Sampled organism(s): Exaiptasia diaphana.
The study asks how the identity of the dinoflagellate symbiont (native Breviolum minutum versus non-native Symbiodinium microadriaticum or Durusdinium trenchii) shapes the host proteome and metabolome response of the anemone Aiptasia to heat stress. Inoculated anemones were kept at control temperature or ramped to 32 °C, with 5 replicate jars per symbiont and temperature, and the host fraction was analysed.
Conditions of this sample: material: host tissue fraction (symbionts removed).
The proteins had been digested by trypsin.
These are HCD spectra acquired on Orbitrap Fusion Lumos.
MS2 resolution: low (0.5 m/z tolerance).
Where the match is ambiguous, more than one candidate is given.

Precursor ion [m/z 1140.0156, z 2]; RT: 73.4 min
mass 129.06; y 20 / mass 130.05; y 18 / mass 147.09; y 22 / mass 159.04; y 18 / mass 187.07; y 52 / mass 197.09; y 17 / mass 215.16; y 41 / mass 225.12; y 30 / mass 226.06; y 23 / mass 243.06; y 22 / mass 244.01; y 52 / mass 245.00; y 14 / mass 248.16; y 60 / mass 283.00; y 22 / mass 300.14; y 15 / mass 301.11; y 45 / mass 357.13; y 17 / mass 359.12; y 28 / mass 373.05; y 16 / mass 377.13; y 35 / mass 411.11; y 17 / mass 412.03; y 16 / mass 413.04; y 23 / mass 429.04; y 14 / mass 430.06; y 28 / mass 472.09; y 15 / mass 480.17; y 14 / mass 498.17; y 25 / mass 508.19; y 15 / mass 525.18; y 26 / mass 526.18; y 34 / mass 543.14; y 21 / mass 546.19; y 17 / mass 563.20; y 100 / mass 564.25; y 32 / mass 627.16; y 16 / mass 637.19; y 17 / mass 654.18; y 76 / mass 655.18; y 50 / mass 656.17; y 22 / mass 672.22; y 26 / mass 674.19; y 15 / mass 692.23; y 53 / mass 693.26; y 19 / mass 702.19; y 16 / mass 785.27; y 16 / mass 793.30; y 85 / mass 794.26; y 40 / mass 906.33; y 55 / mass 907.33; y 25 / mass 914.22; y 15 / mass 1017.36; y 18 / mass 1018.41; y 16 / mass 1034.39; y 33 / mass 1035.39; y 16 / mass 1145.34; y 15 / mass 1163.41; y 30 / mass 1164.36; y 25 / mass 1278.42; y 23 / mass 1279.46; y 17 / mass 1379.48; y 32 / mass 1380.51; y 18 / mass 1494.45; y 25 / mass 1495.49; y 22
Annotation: 147.09: y1 +K, 248.16: y2 +T, 377.13: y3 +E, 563.20: y4 +W, 692.23: y5 +E, 793.30: y6 +T, 906.33: y7 +L, 1034.39: y8 +Q, 1163.41: y9 +E, 1278.42: y10 +D, 1379.48: y11 +T, 1494.45: y12 +D, 243.06: b2 +EL, 300.14: b3 +G, 429.04: b4 +E, 543.14: b5 +N, 672.22: b6 +E, 785.27: b7 +L, 129.06: y1-H2O, 359.12: y3-H2O, 546.19: y4-NH3, 674.19: y5-H2O, 1017.36: y8-NH3, 225.12: b2-H2O, 283.00: b3-NH3, 411.11: b4-H2O, 525.18: b5-H2O, 526.18: b5-NH3, 654.18: b6-H2O, 215.16: a2, 159.04: imm W, 564.25: y4 13C, 693.26: y5 13C, 794.26: y6 13C, 907.33: y7 13C, 1035.39: y8 13C, 1164.36: y9 13C, 1279.46: y10 13C, 1380.51: y11 13C, 1495.49: y12 13C
Best match: ELGENELDTDEQLTEWETK
Assignment confidence: firm, 99%
Other possibilities: none close
Theoretical neutral mass: 2278.0125 Da; Precursor error: +1.8 ppm; Matched intensity: 69%; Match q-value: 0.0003; Neutral mass: 2278.017 Da; Order not fixed by the main ion series: E1-L2